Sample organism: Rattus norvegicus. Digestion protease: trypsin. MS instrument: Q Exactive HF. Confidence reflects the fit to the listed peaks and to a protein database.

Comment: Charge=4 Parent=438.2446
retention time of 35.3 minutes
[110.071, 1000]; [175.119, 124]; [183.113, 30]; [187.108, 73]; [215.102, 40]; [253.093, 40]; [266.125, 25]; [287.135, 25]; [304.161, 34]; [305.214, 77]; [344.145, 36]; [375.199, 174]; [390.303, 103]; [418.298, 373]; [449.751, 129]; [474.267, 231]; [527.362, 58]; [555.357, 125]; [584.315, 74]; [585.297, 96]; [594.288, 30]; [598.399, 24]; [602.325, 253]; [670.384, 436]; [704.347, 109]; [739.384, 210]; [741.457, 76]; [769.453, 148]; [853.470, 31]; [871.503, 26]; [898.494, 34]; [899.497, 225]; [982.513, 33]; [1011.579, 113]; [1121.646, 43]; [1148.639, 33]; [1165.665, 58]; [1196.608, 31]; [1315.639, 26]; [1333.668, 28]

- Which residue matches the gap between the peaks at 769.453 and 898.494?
  Delta = 129.041; match: glutamate (E) (residue mass 129.043).

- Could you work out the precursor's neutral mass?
  Neutral mass = 4 × (m/z − 1.00728) = 1748.949 Da.

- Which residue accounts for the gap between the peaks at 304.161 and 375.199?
  A gap of 71.038 fits alanine (A), residue mass 71.037.

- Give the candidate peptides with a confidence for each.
  [TMTpro]-LHDVELHQVAER, firm, 99%

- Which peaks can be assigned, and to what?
  - 110.071: imm(H)
- 175.119: y1
- 187.108: internal-DV-CO
- 215.102: internal-DV
- 253.093: internal-HD
- 266.125: internal-HQ
- 287.135: y2-NH3
- 304.161: y2
- 305.214: tag ion
- 344.145: internal-DVE
- 375.199: y3
- 390.303: a1
- 418.298: b1
- 449.751: b5++
- 474.267: y4
- 527.362: a2
- 555.357: b2
- 584.315: y5-H2O
- 585.297: y5-NH3
- 602.325: y5
- 670.384: b3
- 739.384: y6
- 741.457: a4
- 769.453: b4
- 898.494: b5
- 1011.579: b6
- 1148.639: b7
- 1315.639: y11-NH3

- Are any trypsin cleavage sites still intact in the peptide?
  Missed cleavages: none.

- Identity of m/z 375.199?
  m/z 375.199 is due to y3, that is, the last 3 residues (AER), charge 1+.